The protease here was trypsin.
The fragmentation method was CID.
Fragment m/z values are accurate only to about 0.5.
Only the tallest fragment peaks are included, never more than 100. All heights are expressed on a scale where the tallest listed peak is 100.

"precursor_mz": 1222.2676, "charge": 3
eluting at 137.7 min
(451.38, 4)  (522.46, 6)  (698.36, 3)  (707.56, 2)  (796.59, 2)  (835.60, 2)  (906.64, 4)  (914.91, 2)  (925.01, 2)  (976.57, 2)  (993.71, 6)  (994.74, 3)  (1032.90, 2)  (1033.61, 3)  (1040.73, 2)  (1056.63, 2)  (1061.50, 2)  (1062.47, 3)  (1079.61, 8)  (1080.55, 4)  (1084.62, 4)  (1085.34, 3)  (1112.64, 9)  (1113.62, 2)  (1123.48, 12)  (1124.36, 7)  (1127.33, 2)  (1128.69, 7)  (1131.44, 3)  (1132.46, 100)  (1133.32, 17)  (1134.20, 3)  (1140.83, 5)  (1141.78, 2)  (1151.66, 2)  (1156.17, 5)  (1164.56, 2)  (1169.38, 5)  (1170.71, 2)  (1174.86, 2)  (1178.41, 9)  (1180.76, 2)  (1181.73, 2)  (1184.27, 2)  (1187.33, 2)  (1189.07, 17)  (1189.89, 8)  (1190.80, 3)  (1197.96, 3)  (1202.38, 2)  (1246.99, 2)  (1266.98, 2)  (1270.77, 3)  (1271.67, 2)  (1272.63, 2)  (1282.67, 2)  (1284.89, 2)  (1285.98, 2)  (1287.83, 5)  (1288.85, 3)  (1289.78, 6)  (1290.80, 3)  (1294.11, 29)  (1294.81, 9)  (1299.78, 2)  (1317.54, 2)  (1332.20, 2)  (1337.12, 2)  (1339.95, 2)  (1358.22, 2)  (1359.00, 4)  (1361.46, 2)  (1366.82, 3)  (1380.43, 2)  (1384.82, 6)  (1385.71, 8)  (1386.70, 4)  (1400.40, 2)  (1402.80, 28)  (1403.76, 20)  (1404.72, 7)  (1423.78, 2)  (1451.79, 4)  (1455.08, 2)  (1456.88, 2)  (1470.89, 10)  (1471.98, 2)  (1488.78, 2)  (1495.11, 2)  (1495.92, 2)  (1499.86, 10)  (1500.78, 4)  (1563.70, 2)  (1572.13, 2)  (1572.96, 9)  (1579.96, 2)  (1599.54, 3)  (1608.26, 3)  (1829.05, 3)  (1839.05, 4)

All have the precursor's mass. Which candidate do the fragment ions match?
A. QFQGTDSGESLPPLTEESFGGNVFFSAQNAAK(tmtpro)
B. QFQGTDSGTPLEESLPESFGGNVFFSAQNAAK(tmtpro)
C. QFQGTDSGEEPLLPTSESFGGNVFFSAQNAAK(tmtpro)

Answer: C
Totals of matched b and y ions: 13 for A, 15 for B and 20 for C.

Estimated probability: 99%
Labelled peaks: 451.38 = y1, 522.46 = y2, 707.56 = y4, 835.60 = y5, 906.64 = y6, 993.71 = y7, 1140.83 = y8, 1287.83 = y9, 1132.46 = y19²⁺, 1189.07 = y20²⁺, 1294.11 = y22²⁺, 1079.61 = b10, 1289.78 = b12, 1402.80 = b13, 1499.86 = b14, 1270.77 = y9-NH3, 1123.48 = y19-H2O²⁺, 1384.82 = b13-H2O, 1385.71 = b13-NH3, 1470.89 = b28-H2O²⁺, 994.74 = y7+i, 1080.55 = b10+i, 1141.78 = y8+i, 1288.85 = y9+i, 1290.80 = b12+i, 1386.70 = b13-NH3+i, 1403.76 = b13+i, 1500.78 = b14+i